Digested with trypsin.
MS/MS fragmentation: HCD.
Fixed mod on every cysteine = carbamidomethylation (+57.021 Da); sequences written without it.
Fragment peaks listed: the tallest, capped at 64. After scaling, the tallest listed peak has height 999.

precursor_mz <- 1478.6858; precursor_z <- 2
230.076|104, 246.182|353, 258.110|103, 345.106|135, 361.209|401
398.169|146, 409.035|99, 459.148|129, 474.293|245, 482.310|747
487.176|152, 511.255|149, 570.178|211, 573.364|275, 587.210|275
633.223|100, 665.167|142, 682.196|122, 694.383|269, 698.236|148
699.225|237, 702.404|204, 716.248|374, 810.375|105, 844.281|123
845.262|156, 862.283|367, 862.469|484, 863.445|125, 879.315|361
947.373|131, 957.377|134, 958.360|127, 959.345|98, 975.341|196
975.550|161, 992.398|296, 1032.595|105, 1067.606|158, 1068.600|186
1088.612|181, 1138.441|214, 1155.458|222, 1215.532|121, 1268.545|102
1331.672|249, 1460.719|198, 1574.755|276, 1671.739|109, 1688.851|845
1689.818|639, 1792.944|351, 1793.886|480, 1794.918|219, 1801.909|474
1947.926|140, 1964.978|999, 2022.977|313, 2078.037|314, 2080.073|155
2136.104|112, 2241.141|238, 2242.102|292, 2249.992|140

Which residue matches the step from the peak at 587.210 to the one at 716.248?
The spacing comes out at 129.038. That corresponds to glutamate (E), residue mass 129.043.

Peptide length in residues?
Length: 24 residues.

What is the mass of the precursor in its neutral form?
2955.357 Da = 2 × (m/z − 1.00728).

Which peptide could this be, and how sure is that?
1) NDDNQEYIYINNENELLCEVIDVK (confidence 0.99)

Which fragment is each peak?
1964.978 → y16
1801.909 → y15
361.209 → y3
716.248 → b6
862.283 → b7-NH3
879.315 → b7
246.182 → y2
2078.037 → y17
992.398 → b8
1574.755 → y13
587.210 → b5
573.364 → y5
1331.672 → y11
474.293 → y4
2241.141 → y18
699.225 → b6-NH3
1155.458 → b9
1138.441 → b9-NH3
570.178 → b5-NH3
702.404 → y6
1460.719 → y12
1088.612 → y9
487.176 → int(DNQE)
698.236 → b6-H2O
1947.926 → y16-NH3
345.106 → b3
459.148 → b4
230.076 → b2
258.110 → int(QE)
1268.545 → b10

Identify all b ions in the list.
b2, b3, b4, b5, b6, b7, b8, b9 and b10.